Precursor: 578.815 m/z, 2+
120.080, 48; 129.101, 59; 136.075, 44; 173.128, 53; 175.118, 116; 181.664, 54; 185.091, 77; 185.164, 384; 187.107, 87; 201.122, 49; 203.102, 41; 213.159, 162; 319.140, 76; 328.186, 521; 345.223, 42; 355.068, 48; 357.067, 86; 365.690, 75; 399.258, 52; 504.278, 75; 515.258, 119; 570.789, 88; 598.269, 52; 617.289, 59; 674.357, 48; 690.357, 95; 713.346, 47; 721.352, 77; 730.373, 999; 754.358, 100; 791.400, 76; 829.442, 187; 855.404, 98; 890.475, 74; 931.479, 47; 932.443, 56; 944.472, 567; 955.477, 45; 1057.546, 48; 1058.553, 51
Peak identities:
173.128 → internal SI-CO
175.118 → y1
185.164 → a2
201.122 → internal SI
213.159 → b2
328.186 → b3
365.690 → y6^2
504.278 → y4
713.346 → y6-NH3
730.373 → y6
829.442 → y7
944.472 → y8
1057.546 → y9
1058.553 → y9+i
Candidate sequences:
1. VLDVPEESIR (secure, 99%)
Modified residues: none
Intensity explained: 66%
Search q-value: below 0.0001
Taxon: Mycobacterium tuberculosis
Stretches of unproven order: P5-E6, E7-I9

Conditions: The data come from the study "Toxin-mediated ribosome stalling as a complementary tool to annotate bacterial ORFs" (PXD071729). Organism(s): Mycobacterium tuberculosis H37Rv. Digestion: trypsin. The instrument was Orbitrap Eclipse.